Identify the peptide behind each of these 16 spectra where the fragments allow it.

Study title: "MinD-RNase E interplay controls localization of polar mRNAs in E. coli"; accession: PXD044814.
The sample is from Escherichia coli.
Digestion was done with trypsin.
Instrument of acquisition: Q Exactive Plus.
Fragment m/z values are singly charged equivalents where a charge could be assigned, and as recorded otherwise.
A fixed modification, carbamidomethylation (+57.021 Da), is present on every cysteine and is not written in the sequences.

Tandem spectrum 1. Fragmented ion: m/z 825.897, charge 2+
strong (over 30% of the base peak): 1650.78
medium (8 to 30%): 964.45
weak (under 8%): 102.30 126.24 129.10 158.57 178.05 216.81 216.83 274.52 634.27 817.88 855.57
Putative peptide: (pyro)-QTFAQKAQAFEQDR 0.60
Neutral mass: 1649.779 Da
Peak annotations:
1650.78	precursor
964.45	y8

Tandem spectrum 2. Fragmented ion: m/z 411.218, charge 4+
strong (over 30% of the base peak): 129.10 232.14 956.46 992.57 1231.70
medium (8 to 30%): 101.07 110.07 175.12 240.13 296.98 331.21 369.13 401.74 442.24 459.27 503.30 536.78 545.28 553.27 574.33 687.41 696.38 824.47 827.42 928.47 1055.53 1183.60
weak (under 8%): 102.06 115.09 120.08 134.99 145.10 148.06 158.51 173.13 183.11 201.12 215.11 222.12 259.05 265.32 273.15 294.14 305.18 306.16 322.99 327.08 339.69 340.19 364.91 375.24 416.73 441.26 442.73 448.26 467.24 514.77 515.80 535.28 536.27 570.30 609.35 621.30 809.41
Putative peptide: TRLTHSMEVQQVGR 0.99
Monoisotopic mass: 1640.8417 Da; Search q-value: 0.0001; From protein: Deoxyguanosinetriphosphate triphosphohydrolase (dgt, Q8X8Y9); Protein positions: 65-78; Neutral mass: 1640.843 Da
Peak annotations:
956.46	b8
232.14	y2
696.38	b6
1055.53	b9
331.21	y3
928.47	y8-H2O
459.27	y4
175.12	y1
827.42	b7
101.07	imm. Q
110.07	imm. H
1183.60	b10
442.24	y4-NH3
809.41	b7-H2O
305.18	b5 2+
570.30	y5-NH3
609.35	b5
339.69	b6-H2O 2+
102.06	imm. E
215.11	y2-NH3
441.26	y4-H2O

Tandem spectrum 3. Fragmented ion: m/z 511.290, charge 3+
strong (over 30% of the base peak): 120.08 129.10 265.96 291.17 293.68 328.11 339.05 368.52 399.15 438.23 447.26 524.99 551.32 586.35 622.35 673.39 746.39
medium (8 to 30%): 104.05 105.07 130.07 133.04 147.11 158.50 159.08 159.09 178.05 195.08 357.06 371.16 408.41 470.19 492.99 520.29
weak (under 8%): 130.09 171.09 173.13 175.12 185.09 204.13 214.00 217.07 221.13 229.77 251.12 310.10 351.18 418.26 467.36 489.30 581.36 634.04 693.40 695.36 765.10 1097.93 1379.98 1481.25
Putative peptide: MFKPELLSPAGTLK 0.90
Monoisotopic mass: 1530.8480 Da; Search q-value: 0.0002; From protein: tRNA hydroxylation protein P (trhP, P76403); Protein positions: 1-14; Neutral mass: 1530.848 Da
Peak annotations:
586.35	y6
673.39	y7
293.68	y6 2+
120.08	imm. F
129.10	y1-H2O
746.39	b6
147.11	y1
104.05	imm. M
418.26	y4
489.30	y5
251.12	a2
130.09	y1-NH3

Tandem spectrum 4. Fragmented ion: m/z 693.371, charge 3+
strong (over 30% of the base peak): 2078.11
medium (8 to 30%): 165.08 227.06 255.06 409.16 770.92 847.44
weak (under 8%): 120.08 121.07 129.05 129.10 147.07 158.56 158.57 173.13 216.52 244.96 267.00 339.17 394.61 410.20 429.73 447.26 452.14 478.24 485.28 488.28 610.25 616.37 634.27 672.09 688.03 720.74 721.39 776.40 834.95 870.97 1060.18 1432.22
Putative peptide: (pyro)-QNLAQVERTPDQVKEIAR 0.90
Monoisotopic mass: 2077.0916 Da; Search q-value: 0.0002; From protein: Transketolase 2 (tktB, P33570); Protein positions: 520-537; Neutral mass: 2077.091 Da
Peak annotations:
770.92	y13 2+
616.37	y5
834.95	y14 2+
339.17	b3
721.39	y12 2+
410.20	b4
488.28	y4

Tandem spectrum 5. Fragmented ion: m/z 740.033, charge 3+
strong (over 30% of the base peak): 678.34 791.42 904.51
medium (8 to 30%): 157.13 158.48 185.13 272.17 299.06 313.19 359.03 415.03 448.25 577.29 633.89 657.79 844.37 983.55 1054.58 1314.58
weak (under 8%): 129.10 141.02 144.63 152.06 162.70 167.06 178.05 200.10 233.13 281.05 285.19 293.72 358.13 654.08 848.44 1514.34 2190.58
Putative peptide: LAADTEENIDNQLLTEVSSR 0.90
Monoisotopic mass: 2217.0761 Da; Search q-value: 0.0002; From protein: Uncharacterized Na(+)/H(+) exchanger YjcE (yjcE, P32703); Protein positions: 457-476; Neutral mass: 2217.077 Da
Peak annotations:
791.42	y7
678.34	y6
904.51	y8
448.25	y4
157.13	a2
577.29	y5
185.13	b2
844.37	b8
1314.58	b12
358.13	internal DNQ

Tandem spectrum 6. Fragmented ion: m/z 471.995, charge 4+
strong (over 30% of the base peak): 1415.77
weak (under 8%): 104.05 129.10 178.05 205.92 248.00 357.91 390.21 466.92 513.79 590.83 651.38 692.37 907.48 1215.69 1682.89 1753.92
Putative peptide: MADEHGTDKTIAQKLAR 0.60
Neutral mass: 1883.951 Da
Peak annotations:
1753.92	y16
104.05	imm. M
1682.89	y15
651.38	y12 2+

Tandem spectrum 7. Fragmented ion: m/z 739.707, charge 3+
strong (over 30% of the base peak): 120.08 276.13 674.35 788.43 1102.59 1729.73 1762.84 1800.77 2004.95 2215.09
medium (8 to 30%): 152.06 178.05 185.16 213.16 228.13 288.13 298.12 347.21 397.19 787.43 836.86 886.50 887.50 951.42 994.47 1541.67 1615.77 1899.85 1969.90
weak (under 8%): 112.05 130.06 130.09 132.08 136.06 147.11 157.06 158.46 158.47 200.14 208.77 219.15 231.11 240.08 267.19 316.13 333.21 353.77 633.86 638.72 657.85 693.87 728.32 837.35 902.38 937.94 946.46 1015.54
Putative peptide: VLNQFDDAGIVTRHNFEGGK 0.90
Monoisotopic mass: 2216.0974 Da; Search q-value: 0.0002; From protein: Ferric uptake regulation protein (fur, P0A9B1); Protein positions: 58-77; Neutral mass: 2216.099 Da
Peak annotations:
1762.84	y16
2004.95	y18
120.08	imm. F
185.16	a2
1615.77	y15
994.47	y18-NH3 2+
213.16	b2
657.85	y12 2+
147.11	y1
130.09	y1-NH3

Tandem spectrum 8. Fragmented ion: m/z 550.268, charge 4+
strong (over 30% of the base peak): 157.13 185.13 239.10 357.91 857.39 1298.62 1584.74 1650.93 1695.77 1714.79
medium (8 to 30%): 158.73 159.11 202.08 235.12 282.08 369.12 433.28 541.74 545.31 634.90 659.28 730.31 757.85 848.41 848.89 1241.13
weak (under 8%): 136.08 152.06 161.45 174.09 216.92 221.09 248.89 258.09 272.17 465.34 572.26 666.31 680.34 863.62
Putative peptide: ALNSVEASQPHQDQMEKSAK 0.90
Monoisotopic mass: 2197.0433 Da; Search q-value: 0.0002; From protein: Protein phosphatase CheZ (cheZ, Q8XCG0); Protein positions: 69-88; Neutral mass: 2197.043 Da
Peak annotations:
1298.62	y11
157.13	a2
857.39	y15 2+
1695.77	y15-H2O
1584.74	y14
185.13	b2
848.89	y15-NH3 2+
433.28	y4
848.41	y15-H2O 2+
235.12	internal PH

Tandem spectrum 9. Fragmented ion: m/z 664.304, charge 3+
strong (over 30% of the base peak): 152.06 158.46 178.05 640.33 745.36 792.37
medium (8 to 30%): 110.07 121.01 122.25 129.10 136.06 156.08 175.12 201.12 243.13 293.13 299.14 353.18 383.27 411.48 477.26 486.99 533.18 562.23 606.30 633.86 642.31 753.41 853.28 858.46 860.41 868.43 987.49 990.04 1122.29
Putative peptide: (pyro)-QTDKAILDSEDDAELAHH 0.90
Monoisotopic mass: 1989.8916 Da; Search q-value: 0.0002; From protein: L-cystine transporter TcyP (tcyP, P77529); Protein positions: 446-463; Neutral mass: 1989.890 Da
Peak annotations:
640.33	b6
792.37	y7
868.43	b8
753.41	b7
110.07	imm. H
562.23	y10 2+
606.30	y5
156.08	y1
293.13	y2
477.26	y4

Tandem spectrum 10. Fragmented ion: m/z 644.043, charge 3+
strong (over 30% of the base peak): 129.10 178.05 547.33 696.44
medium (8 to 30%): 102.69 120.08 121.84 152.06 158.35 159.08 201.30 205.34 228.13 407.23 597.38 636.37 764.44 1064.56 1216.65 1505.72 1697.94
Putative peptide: KLGAAGVVVAGSGVQAIFGTK 0.90
Monoisotopic mass: 1929.1047 Da; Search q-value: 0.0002; From protein: PTS system glucose-specific EIICB component (ptsG, P69788); Protein positions: 442-462; Neutral mass: 1929.107 Da
Peak annotations:
547.33	y5-H2O
696.44	b8
129.10	y1-H2O
1064.56	y11
764.44	y7
120.08	imm. F
1216.65	y13-H2O
636.37	y6
228.13	internal VQ
597.38	b7
159.08	internal GT

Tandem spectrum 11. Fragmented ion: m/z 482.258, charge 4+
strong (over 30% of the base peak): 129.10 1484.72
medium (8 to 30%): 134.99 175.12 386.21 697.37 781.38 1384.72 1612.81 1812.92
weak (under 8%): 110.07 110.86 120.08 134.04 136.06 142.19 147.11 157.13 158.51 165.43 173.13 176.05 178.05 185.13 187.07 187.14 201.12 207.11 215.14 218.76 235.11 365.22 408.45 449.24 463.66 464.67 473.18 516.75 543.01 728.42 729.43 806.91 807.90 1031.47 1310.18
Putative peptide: ITVKPGEGLSVQMHHHR 0.90
Monoisotopic mass: 1925.0054 Da; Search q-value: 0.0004; From protein: Mannose-1-phosphate guanylyltransferase 1 (manC1, Q8X7P1); Protein positions: 390-406; Neutral mass: 1925.003 Da
Peak annotations:
1484.72	y13
1612.81	y14
1812.92	y16
175.12	y1
806.91	y14 2+
215.14	b2
449.24	y3
187.14	a2
110.07	imm. H

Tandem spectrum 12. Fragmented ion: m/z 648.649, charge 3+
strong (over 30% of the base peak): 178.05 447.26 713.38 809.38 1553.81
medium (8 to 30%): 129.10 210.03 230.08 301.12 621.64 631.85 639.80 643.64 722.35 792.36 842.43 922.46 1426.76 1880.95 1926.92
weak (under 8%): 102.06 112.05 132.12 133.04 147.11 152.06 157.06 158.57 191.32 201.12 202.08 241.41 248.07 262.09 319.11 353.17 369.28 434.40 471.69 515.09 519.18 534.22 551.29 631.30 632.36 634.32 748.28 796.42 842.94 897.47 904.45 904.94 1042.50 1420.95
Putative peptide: M(ox)NEQYSALRSNVSMLGK 0.90
Monoisotopic mass: 1942.9241 Da; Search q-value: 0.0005; From protein: Phosphoenolpyruvate carboxylase (ppc, Q8X743); Protein positions: 1-17; Neutral mass: 1942.925 Da
Peak annotations:
713.38	y13 2+
1553.81	y14
631.85	y12 2+
129.10	y1-H2O
147.11	y1
262.09	b2
102.06	imm. E

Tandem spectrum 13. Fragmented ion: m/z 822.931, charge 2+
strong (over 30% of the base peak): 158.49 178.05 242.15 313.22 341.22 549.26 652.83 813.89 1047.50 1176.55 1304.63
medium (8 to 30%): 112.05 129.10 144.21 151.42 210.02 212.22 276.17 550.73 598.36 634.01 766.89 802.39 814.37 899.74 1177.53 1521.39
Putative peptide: IGAVKEGENVVGSETR 0.90
Monoisotopic mass: 1643.8479 Da; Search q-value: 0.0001; From protein: Protein RecA (recA, P0A7G8); Protein positions: 229-244; Neutral mass: 1643.847 Da
Peak annotations:
652.83	y12 2+
1176.55	y11
1047.50	y10
313.22	a4
242.15	b3
1304.63	y12
549.26	y5
341.22	b4
598.36	b6
276.17	y2

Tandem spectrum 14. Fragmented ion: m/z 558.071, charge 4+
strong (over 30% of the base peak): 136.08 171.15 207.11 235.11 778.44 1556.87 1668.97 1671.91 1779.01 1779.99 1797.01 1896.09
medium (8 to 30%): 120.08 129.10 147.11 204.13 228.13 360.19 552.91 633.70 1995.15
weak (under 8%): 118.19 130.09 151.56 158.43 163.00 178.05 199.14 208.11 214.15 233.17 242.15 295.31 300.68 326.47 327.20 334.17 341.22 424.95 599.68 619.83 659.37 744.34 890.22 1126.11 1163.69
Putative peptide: AYVVQLGALKNADKVNEIVGK 0.90
Monoisotopic mass: 2228.2529 Da; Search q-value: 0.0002; From protein: Cell division protein DedD (dedD, P09549); Protein positions: 143-163; Neutral mass: 2228.255 Da
Peak annotations:
1668.97	y16
1896.09	y18
207.11	a2
136.08	imm. Y
1779.01	y17-H2O
778.44	y15 2+
235.11	b2
1797.01	y17
1779.99	y17-NH3
171.15	internal VV-CO
129.10	y1-H2O
228.13	internal VQ
1995.15	y19
147.11	y1
204.13	y2
327.20	internal VVQ
199.14	internal VV
659.37	y6
214.15	internal QL-CO
599.68	y17 3+
341.22	internal VQL
242.15	internal QL
130.09	y1-NH3

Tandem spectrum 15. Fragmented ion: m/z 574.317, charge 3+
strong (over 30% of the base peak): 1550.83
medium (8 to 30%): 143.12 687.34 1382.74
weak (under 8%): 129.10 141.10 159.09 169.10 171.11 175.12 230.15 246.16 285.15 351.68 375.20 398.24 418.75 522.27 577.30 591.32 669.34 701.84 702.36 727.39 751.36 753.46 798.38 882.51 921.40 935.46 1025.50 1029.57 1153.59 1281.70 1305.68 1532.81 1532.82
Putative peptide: AVPATKKNIEFFEAR 0.99
Monoisotopic mass: 1719.9308 Da; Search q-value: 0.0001; From protein: Large ribosomal subunit protein bL9 (rplI, P0A7R3); Protein positions: 36-50; Neutral mass: 1719.929 Da
Peak annotations:
1550.83	y13
143.12	a2
1382.74	y11
727.39	y12 2+
669.34	y5
1532.82	y13-H2O
171.11	b2
246.16	y2
522.27	y4
1025.50	y8
798.38	y6
169.10	internal PA
141.10	internal PA-CO
1153.59	y9
1281.70	y10
175.12	y1
230.15	internal TK
375.20	y3
398.24	internal PATK
577.30	y9 2+

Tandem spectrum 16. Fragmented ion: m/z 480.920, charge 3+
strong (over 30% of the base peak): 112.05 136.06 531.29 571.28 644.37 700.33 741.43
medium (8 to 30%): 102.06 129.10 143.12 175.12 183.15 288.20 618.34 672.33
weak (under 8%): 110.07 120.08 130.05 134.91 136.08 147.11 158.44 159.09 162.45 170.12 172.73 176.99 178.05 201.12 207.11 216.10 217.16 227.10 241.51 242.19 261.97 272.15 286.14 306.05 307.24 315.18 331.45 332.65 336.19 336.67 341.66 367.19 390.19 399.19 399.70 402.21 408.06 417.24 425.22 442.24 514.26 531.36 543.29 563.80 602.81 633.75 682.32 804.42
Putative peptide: LRDGEEPLNELR 0.99
Monoisotopic mass: 1439.7369 Da; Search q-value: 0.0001; From protein: Deoxyguanosinetriphosphate triphosphohydrolase (dgt, Q8X8Y9); Protein positions: 162-173; Neutral mass: 1439.738 Da
Peak annotations:
700.33	b6
531.29	y4
741.43	y6
571.28	b5
644.37	y5
672.33	a6
102.06	imm. E
175.12	y1
288.20	y2
682.32	b6-H2O
399.19	b7 2+
417.24	y3
227.10	internal EP
390.19	b7-H2O 2+
442.24	b4
514.26	y4-NH3
543.29	a5
341.66	b6-H2O 2+
425.22	b4-NH3
286.14	b5 2+